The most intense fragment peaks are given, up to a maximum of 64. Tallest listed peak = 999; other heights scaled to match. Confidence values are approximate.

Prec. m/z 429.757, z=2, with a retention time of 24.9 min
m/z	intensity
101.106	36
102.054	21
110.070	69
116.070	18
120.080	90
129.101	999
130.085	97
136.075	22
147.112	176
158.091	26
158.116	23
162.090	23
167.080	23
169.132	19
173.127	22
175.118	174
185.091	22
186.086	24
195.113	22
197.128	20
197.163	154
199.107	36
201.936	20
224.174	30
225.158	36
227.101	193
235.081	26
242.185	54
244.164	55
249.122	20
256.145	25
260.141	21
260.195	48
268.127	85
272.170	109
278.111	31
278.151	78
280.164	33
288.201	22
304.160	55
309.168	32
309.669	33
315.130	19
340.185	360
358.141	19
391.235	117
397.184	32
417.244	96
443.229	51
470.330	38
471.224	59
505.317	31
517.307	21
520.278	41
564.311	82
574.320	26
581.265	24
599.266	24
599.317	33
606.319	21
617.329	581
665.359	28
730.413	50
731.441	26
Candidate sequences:
1. KIPELMK 0.99
Intensity explained: 58%; From protein: Sec-independent protein translocase protein TatA (tatA, A5FL65); Protein's organism: Flavobacterium johnsoniae; Observed mass: 857.499 Da
Matched peaks:
a1	101.106
immonium E	102.054
y1-H2O	129.101
y1-NH3	130.085
y1	147.112
b2-H2O	224.174
b2-NH3	225.158
b2	242.185
y2-H2O	260.141
y2	278.151
y5++	309.168
internal IPE	340.185
y3	391.235
internal PELM	471.224
y4	520.278
y5-H2O	599.317
y5	617.329
y6	730.413

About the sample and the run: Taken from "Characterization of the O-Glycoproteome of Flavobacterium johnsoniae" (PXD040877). Sample organism: Flavobacterium johnsoniae UW101. Recorded for this sample: strain: UW101; material: soluble fraction; extract: SDS-PAGE gel bands, trypsin digest. Peptides were produced with trypsin as the protease. The instrument used was Orbitrap Fusion Lumos.